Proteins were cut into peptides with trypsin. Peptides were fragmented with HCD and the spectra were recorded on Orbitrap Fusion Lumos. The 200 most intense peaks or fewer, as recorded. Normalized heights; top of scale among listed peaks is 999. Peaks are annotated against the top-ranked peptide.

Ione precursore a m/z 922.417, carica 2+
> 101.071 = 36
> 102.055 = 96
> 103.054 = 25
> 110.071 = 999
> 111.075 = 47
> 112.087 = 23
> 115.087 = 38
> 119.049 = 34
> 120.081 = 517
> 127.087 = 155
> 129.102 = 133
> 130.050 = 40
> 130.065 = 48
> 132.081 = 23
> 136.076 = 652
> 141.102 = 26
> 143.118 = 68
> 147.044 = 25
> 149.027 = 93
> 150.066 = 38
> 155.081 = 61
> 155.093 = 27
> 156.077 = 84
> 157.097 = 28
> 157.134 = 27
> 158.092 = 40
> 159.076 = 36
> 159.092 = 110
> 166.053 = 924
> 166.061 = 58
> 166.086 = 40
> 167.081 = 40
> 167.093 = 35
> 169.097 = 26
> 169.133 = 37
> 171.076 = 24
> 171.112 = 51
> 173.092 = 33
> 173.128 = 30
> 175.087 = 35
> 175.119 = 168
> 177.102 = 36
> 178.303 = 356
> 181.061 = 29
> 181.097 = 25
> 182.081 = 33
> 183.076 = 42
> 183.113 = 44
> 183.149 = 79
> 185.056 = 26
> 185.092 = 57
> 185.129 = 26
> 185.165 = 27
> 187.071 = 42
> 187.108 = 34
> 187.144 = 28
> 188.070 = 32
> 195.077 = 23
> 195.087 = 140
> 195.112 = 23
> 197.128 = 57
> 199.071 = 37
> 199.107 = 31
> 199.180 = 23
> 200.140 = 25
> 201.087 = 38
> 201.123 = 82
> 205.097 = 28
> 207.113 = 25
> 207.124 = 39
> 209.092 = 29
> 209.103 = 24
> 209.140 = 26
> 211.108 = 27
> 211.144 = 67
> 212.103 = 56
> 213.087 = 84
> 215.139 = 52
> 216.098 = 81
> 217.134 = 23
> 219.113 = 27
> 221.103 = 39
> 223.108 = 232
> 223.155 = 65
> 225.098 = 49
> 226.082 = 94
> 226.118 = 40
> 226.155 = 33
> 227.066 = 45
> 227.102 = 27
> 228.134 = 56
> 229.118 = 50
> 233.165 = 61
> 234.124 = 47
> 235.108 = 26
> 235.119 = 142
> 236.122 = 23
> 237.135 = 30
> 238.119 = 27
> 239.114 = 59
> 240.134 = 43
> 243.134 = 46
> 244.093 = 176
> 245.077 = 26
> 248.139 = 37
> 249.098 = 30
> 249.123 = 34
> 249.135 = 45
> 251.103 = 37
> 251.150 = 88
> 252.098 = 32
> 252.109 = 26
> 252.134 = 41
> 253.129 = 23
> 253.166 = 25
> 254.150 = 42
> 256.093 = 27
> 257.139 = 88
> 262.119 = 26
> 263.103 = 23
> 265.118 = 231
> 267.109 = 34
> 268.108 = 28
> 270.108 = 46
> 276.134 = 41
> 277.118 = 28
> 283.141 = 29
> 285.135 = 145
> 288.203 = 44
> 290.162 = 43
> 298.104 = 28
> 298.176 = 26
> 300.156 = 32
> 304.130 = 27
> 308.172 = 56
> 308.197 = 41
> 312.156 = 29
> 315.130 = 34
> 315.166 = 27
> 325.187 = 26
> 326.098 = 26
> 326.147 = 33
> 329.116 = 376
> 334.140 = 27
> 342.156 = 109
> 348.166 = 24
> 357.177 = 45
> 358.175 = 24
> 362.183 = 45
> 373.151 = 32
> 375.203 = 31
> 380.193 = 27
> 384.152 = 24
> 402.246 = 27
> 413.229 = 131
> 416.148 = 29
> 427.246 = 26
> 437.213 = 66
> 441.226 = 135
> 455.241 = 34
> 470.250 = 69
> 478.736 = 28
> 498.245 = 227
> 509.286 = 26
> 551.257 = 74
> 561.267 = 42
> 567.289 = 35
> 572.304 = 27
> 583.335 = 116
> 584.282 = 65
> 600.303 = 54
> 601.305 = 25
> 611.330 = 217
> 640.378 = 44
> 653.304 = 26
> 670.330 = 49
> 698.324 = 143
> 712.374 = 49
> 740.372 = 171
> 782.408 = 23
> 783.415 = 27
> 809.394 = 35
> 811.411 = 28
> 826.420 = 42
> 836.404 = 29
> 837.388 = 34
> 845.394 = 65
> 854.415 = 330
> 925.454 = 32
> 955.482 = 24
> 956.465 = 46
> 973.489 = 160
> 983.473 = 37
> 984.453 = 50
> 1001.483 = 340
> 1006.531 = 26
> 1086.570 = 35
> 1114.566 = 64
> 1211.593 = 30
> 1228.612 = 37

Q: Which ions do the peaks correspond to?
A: 166.053 y1+; 329.116 y2+; 416.148 y3+; 157.097 b2+; 441.226 b4+; 498.245 b5+; 611.330 b6+; 740.372 b7+; 854.415 b8+; 1001.483 b9+; 1114.566 b10+; 1228.612 b11+; 265.118 y2-CH4SO+; 836.404 b8-H2O+; 837.388 b8-NH3+; 983.473 b9-H2O+; 984.453 b9-NH3+; 1211.593 b11-NH3+; 670.330 b12-H2O++; 129.102 a2+; 413.229 a4+; 470.250 a5+; 583.335 a6+; 712.374 a7+; 826.420 a8+; 973.489 a9+; 1086.570 a10+; 143.118 int GL-CO; 159.076 int AS; 167.093 int HG-CO; 171.112 int GL; 173.092 int EA-CO; 183.076 int EA-H2O; 195.087 int HG; 200.140 int IN-CO; 201.087 int EA; 215.139 int LE-CO; 216.098 int EN-CO; 223.108 int SY-CO; 226.082 int EN-H2O; 228.134 int IN; 234.124 int NF-CO; 243.134 int LE; 244.093 int EN; 251.103 int SY; 257.139 int FH-CO; 262.119 int NF; 285.135 int FH; 300.156 int GLE; 308.172 int HGL; 315.130 int NEA; 342.156 int FHG; 357.177 int LEN; 375.203 int NFI; 437.213 int HGLE; 455.241 int FHGL; 102.055 imm E; 110.071 imm H; 120.081 imm F; 136.076 imm Y; 111.075 imm H iso1

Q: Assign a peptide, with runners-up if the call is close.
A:
1. GVFHGLENFINEASYM[Oxidation], near certain